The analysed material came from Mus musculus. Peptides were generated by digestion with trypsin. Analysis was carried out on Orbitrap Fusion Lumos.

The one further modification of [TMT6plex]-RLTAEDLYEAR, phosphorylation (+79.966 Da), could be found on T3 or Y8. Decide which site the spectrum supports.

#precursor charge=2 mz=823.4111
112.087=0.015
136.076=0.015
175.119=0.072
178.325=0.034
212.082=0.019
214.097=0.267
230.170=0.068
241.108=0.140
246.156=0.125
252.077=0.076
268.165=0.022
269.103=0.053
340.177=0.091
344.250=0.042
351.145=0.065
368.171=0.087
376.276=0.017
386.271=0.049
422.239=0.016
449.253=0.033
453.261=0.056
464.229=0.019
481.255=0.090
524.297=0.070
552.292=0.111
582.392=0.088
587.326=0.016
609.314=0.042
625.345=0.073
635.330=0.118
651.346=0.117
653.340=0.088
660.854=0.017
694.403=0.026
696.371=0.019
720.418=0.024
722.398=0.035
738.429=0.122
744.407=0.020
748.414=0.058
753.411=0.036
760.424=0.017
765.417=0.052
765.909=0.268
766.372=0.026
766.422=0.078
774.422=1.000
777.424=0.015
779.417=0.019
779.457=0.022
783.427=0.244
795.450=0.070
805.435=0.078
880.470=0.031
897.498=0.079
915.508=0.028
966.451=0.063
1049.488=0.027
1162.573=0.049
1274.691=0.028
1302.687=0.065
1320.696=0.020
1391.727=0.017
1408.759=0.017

Checked against y5 at 651.346, y6 at 766.372 and y8 at 966.451: T3 fits, no fit for Y8. The modification resides on T3; written in full, [TMT6plex]-RLT[Phospho]AEDLYEAR.

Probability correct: 0.99
Marked peaks: 112.087 = imm(R-NH3), 136.076 = imm(Y), 175.119 = y1, 230.170 = whole tag, 246.156 = y2, 386.271 = b1, 449.253 = b6-H3PO4^2+, 582.392 = b3-H3PO4, 587.326 = b8-H3PO4^2+, 651.346 = y5, 766.372 = y6, 774.422 = precursor-H3PO4^2+, 897.498 = b6-H3PO4, 966.451 = y8, 1049.488 = y9-H3PO4, 1162.573 = y10-H3PO4, 1302.687 = b9-H3PO4